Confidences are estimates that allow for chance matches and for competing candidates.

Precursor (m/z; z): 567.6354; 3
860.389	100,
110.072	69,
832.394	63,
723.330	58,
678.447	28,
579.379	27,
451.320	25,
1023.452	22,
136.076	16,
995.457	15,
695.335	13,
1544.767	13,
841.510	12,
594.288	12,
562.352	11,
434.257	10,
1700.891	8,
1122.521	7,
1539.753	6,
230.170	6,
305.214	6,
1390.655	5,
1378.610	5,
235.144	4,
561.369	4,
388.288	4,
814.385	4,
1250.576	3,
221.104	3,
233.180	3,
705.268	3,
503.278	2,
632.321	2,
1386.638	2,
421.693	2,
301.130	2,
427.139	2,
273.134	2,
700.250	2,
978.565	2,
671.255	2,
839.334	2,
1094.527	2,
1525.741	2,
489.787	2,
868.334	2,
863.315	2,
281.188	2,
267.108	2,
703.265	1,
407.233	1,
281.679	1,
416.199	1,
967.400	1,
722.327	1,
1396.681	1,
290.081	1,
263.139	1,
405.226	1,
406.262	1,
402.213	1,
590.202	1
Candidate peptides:
1. (tmtpro)-EC(cam)EHYVQK(tmtpro) - 99%
Modified residues: a TMTpro tag on the N-terminus, carbamidomethylation on C2 and a TMTpro tag on K8 | Precursor error: -0.3 ppm | Matched intensity: 87% | Bond coverage: 7 of 7 | Species: Python bivittatus | Measured neutral mass: 1699.884 Da | Order taken from the database: none
Ion assignments:
y1	451.320
y2	579.379
y3	678.447
y4	841.510
y5	978.565
y5^2	489.787
b1	434.257
b2	594.288
b3	723.330
b4	860.389
b5	1023.452
b6	1122.521
b7	1250.576
y2-H2O	561.369
y2-NH3	562.352
y2-NH3^2	281.679
b4-H2O^2	421.693
a1	406.262
a3	695.335
a4	832.394
a5	995.457
a6	1094.527
prec	1700.891
int YV-CO	235.144
int YV	263.139
int EH	267.108
int HY-CO	273.134
int C(cam)E	290.081
int HY	301.130
int C(cam)EH	427.139
int C(cam)EHY	590.202
H immonium	110.072
Y immonium	136.076
cleaved tag	305.214

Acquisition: The sample was taken from Python bivittatus. Sample details: material: heart ventricle tissue; mixed: pooled feeding timepoints (TMT multiplex). The digestion used trypsin. Measurements were performed with Q Exactive HF-X as the instrument. Processing: isotope clusters collapsed and converted to charge 1; other peaks left as measured.